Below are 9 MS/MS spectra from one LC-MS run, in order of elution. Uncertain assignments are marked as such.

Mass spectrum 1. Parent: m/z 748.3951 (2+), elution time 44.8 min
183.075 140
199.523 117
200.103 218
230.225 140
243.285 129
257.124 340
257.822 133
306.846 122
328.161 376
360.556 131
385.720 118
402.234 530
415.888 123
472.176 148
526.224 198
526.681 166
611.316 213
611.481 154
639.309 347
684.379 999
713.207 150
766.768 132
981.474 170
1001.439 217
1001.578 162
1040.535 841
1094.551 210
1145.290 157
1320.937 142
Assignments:
183.075  b2-NH3
200.103  b2
257.124  b3
328.161  b4
402.234  y4
526.224  internal-PGEGGQ
981.474  b11
1040.535  y11
1094.551  b12
Rank 1: AQGAKPGEGGQLPGTK (confidence 90%)
Elemental formula: C63H106N20O22; Calculated monoisotopic mass: 1494.7791 Da; Precursor mass error: -2.3 ppm; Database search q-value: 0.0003; From protein: Glutamate synthase [NADPH] large chain (gltB, Q8KFC6); Stretches of unproven order: A1-Q2, P6-Q11, P13-K16

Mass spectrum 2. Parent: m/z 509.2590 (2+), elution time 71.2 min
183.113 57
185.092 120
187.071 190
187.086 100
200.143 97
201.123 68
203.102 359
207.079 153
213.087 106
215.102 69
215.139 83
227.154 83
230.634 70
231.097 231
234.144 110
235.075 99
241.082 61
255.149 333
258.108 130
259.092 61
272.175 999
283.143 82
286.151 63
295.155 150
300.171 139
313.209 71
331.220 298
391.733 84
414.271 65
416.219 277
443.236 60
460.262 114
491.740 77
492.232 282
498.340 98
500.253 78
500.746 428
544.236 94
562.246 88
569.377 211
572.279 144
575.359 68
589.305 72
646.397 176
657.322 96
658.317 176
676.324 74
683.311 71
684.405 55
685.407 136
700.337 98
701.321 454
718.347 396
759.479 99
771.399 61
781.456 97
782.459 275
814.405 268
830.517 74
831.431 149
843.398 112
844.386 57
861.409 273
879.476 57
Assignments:
231.097  internal-EE-CO
241.082  internal-EE-H2O
259.092  internal-EE
272.175  a2
286.151  y4-H2O(2+)
295.155  y4(2+)
300.171  b2
313.209  y2-H2O
331.220  y2
416.219  y6(2+)
443.236  y3-NH3
460.262  y3
500.253  precursor-H2O(2+)
500.746  precursor-NH3(2+)
544.236  internal-EEER
572.279  y4-NH3
589.305  y4
700.337  y5-H2O
701.321  y5-NH3
718.347  y5
814.405  y6-NH3
831.431  y6
843.398  b6
Rank 1: WIEEERR (confidence 99%)
Elemental formula: C44H68N14O14; Calculated monoisotopic mass: 1016.5039 Da; Precursor mass error: -0.5 ppm; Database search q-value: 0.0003; From protein: Large ribosomal subunit protein bL28 (rpmB, Q93SU8); Stretches of unproven order: none

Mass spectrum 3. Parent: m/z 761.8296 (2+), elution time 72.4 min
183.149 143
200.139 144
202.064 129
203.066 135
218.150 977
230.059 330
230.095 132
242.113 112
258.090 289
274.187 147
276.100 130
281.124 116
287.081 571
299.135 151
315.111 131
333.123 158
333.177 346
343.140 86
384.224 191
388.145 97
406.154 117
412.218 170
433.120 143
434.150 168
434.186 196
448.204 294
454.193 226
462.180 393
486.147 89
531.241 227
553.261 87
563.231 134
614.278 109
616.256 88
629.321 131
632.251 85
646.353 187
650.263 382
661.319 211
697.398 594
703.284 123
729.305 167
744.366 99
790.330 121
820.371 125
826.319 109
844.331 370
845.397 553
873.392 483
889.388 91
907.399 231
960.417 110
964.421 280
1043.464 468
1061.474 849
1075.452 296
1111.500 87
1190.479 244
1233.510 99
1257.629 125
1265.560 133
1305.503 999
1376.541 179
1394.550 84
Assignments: none
Rank 1: no confident match

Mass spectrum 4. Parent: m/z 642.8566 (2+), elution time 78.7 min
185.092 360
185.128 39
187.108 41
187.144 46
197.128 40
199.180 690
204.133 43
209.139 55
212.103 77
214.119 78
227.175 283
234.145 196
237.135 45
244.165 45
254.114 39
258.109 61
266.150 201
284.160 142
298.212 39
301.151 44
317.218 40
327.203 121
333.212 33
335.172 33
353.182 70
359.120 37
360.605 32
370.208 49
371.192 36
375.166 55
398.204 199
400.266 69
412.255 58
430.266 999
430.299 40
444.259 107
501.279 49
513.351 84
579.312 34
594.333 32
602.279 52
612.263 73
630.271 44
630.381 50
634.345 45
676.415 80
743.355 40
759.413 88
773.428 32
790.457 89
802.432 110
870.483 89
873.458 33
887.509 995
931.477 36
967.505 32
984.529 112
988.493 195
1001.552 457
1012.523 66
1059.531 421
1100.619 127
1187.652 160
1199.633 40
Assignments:
185.092  b2
187.108  internal-SV
212.103  internal-NP
214.119  internal-VN
244.165  y2
266.150  b3-H2O
284.160  b3
301.151  internal-SVN
370.208  a4
375.166  internal-PNY
398.204  b4
400.266  y3
444.259  y7(2+)
501.279  y8(2+)
513.351  y4
594.333  y10(2+)
634.345  precursor-NH3(2+)
676.415  y5
773.428  y6-NH3
790.457  y6
870.483  y7-NH3
887.509  y7
984.529  y8-NH3
1001.552  y8
1100.619  y9
1187.652  y10
Rank 1: PSVNPNYIRPK (confidence 99%)
Elemental formula: C58H93N17O16; Calculated monoisotopic mass: 1283.6986 Da; Precursor mass error: +0.0 ppm; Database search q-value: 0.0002; From protein: Adenylylsulfate reductase, alpha subunit (apsA, Q8KE27); Stretches of unproven order: P10-K11

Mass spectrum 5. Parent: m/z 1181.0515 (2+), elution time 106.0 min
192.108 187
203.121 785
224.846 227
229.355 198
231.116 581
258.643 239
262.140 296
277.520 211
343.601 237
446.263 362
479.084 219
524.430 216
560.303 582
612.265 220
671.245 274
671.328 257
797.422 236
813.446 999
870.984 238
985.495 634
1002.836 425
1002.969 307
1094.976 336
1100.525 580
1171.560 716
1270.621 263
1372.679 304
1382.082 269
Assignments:
203.121  a2
231.116  b2
262.140  y2
446.263  y4
560.303  y5
813.446  y8
985.495  y10
1100.525  y11
1171.560  y12
1270.621  y13
Rank 1: VMVGDETEQTVADGDGPVNALDK selected as M+1 (confidence 90%)
Elemental formula: C97H158N26O40S; Calculated monoisotopic mass: 2359.0849 Da; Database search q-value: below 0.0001; From protein: Citramalate synthase (leuA-1, Q8KES0); Stretches of unproven order: V1-M2, V3-T10, G14-D15, G16-V18, A20-L21, D22-K23

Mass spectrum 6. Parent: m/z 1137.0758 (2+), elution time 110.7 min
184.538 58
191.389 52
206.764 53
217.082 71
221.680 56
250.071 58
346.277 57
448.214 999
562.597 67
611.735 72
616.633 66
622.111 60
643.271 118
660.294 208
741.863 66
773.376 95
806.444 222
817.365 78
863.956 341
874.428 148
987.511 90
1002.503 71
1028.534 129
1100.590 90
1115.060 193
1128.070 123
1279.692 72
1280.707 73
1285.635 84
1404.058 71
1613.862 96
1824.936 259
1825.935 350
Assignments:
217.082  b2
448.214  y4
643.271  y6-NH3
660.294  y6
773.376  y7
806.444  y14(2+)
817.365  b7
863.956  y15(2+)
874.428  y8
987.511  y9
1028.534  y18(2+)
1100.590  y10
1128.070  precursor-NH3(2+)
1285.635  b11
1824.936  b16
1825.935  b16 13C
Rank 1: SEITDDRQQVIITLPDGSER selected as M+1 (confidence 99%)
Elemental formula: C94H158N28O37; Calculated monoisotopic mass: 2271.1343 Da; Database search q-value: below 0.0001; From protein: Threonine--tRNA ligase (thrS, Q8KAN0); Stretches of unproven order: S1-E2, I3-D5, Q8-V10, P15-D16, G17-R20

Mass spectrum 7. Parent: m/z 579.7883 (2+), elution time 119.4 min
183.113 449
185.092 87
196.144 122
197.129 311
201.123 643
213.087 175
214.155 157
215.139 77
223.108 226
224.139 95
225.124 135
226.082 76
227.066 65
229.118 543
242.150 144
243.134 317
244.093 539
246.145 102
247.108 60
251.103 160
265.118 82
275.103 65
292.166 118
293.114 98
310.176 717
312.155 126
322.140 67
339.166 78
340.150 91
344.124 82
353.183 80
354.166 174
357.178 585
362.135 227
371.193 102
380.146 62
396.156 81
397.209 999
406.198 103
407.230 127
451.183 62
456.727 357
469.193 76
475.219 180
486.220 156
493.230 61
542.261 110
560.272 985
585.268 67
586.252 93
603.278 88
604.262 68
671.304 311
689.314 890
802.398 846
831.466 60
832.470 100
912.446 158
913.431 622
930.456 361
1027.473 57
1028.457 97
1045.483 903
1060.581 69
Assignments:
201.123  a2
214.155  internal-QL-CO
215.139  internal-LE-CO
223.108  internal-YS-CO
225.124  internal-LE-H2O
229.118  b2
242.150  internal-QL
243.134  internal-LE
244.093  internal-DQ
251.103  internal-YS
265.118  internal-EY-CO
275.103  internal-EY-H2O
292.166  y2-H2O
293.114  internal-EY
310.176  y2
339.166  b3-H2O
340.150  b3-NH3
353.183  internal-QLE-H2O
357.178  b3
362.135  internal-EYS-H2O
371.193  internal-QLE
380.146  internal-EYS
397.209  y3
406.198  internal-LEY
456.727  y7-H2O(2+)
486.220  internal-DQLE
493.230  internal-LEYS
542.261  y4-H2O
560.272  y4
671.304  y5-H2O
689.314  y5
802.398  y6
912.446  y7-H2O
913.431  y7-NH3
930.456  y7
1027.473  y8-H2O
1028.457  y8-NH3
1045.483  y8
Rank 1: LDQLEYSYK (confidence 99%)
Elemental formula: C53H79N11O18; Calculated monoisotopic mass: 1157.5605 Da; Precursor mass error: +1.4 ppm; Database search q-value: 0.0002; From protein: Sulfite reductase, dissimilatory-type, alpha subunit (dsrA-1, Q8K5E9); Stretches of unproven order: Y8-K9

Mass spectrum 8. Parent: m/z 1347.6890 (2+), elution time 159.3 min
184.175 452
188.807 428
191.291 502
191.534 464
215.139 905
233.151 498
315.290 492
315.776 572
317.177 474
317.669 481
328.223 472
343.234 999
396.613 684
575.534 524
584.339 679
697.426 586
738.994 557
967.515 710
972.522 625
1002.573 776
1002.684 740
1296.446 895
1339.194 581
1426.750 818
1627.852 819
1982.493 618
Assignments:
215.139  b2
328.223  b3
343.234  y3
584.339  y6
697.426  y7
1426.750  y14
Rank 1: TLIMSTDPAHSLGDSLDIELGPSPVK selected as M+1 (confidence 60%)

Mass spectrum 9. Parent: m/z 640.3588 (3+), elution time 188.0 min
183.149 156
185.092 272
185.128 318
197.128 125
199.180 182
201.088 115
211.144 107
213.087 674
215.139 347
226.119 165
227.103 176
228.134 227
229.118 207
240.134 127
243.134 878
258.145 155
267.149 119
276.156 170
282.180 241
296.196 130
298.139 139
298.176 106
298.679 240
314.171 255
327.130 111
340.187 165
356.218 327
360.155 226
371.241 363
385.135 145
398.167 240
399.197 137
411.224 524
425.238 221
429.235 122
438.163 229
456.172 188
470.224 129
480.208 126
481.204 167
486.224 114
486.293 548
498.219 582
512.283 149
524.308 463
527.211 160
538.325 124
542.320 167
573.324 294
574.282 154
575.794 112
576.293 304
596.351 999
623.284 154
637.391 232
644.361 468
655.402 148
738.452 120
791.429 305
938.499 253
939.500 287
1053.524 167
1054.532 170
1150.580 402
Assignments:
215.139  a2
243.134  b2
258.145  y2-H2O
276.156  y2
298.176  internal-SPL
314.171  y6-NH3(2+)
340.187  internal-PLE
356.218  b3
360.155  internal-PDF
425.238  internal-VIPD
486.293  y4
538.325  b5-H2O
573.324  y5
575.794  y10(2+)
576.293  y10(2+) 13C
637.391  b6-H2O
644.361  y6
655.402  b6
791.429  y7
938.499  y8
939.500  y8 13C
1053.524  y9
1054.532  y9 13C
1150.580  y10
Rank 1: IEIISVIPDFFASPLEK selected as M+1 (confidence 99%)
Elemental formula: C92H144N18O26; Calculated monoisotopic mass: 1917.0499 Da; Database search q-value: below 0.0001; From protein: tRNA (guanine-N(1)-)-methyltransferase (trmD, Q8KD90); Stretches of unproven order: I1-E2, I4-V6, P14-L15, E16-K17

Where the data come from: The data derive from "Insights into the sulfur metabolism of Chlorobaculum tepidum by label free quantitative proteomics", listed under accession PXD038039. The sample originates from Chlorobaculum tepidum TLS. Sample conditions: material: whole cell lysate; time: 20 hours post incubation. The proteins underwent trypsin digestion. These are HCD spectra.